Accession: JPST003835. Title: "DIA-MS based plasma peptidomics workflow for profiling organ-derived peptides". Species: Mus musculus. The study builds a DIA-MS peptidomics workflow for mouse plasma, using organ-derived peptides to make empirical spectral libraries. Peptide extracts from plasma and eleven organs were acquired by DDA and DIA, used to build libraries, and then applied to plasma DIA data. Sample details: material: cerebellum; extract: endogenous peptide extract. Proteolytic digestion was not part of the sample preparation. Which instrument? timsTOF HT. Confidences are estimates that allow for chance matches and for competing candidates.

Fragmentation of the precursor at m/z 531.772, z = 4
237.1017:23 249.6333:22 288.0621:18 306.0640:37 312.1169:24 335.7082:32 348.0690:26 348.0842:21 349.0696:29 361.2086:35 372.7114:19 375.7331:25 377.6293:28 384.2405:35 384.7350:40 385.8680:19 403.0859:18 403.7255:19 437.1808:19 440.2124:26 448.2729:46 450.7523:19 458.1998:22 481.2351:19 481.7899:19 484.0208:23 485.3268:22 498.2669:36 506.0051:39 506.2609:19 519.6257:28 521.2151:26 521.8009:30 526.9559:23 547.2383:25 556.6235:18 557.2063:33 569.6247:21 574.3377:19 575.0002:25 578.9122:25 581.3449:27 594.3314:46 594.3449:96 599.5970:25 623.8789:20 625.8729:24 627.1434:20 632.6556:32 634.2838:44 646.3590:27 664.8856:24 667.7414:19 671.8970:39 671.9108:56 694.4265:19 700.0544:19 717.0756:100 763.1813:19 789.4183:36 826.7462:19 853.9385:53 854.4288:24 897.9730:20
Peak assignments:
| m/z | ion |
|---|---|
| 853.94 | y14++ |
| 634.28 | b11++ |
| 498.27 | y4 |
| 789.42 | y13++ |
| 361.21 | y3 |
| 547.24 | b5 |
| 249.63 | y4++ |
| 569.62 | y14+++ |
| 481.24 | y4-NH3 |
| 372.71 | y6++ |
Interpretation: SKDSEGSWFRSLFVHKVD
Match confidence: strong, 90%
Other possibilities: n/a
Modifications: none | Chemical formula: C96H142N26O29 | Monoisotopic mass: 2123.0436 Da | Intensity explained: 17% | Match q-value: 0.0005 | Species: Mus musculus | Order taken from the database: S1-S4, G6-S11, F13-V14, K16-D18